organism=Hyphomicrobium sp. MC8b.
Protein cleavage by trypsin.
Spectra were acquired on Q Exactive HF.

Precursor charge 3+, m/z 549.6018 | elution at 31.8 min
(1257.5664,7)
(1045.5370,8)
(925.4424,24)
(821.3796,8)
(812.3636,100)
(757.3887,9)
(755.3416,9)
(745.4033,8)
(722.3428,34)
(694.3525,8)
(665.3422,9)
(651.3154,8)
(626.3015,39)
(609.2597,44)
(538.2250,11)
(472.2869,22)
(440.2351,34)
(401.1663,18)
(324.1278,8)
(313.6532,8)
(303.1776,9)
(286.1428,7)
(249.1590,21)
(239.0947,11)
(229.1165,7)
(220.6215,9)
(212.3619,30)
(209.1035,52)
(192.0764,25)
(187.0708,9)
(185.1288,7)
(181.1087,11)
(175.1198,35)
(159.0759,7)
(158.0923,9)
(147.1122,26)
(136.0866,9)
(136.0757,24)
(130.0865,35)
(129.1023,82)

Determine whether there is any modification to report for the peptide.
None to report.

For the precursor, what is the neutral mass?
1645.784 Da, found by subtracting 1.00728 from the m/z and multiplying the difference by 3.

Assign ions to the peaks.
[(175.1198, "y1"), (303.1776, "y2"), (440.2351, "y3"), (220.6215, "y3²⁺"), (626.3015, "y5"), (313.6532, "y5²⁺"), (755.3416, "y6"), (812.3636, "y7"), (925.4424, "y8"), (209.1035, "b2"), (324.1278, "b3"), (609.2597, "b6"), (722.3428, "b7"), (158.0923, "y1-NH3"), (181.1087, "a2"), (694.3525, "a7"), (159.0759, "internal-GE-CO"), (187.0708, "internal-GE"), (229.1165, "internal-ID"), (401.1663, "internal-DGID")]

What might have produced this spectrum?
AHDGIDLIGEGEHQR
Posterior probability: 0.99

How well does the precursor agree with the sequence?
From the calculated m/z, 549.6009, an error of +1.7 ppm follows.

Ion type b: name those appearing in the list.
b2, b3, b6 and b7.